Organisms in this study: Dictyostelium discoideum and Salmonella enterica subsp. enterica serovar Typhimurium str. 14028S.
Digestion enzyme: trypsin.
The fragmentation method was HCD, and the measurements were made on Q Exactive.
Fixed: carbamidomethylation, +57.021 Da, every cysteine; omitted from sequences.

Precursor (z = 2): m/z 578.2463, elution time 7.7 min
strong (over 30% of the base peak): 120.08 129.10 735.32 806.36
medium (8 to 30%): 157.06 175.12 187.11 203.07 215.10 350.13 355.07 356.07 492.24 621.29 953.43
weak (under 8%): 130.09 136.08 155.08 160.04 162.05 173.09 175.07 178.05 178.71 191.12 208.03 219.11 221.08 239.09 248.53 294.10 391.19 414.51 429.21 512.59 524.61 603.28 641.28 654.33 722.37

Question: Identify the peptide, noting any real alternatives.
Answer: SDFANETSER (0.99)

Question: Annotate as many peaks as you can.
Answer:
120.08,imm. F
175.07,a2
175.12,y1
191.12,internal FA-CO
203.07,b2
219.11,internal FA
350.13,b3
391.19,y3
492.24,y4
603.28,y5-H2O
621.29,y5
735.32,y6
806.36,y7
953.43,y8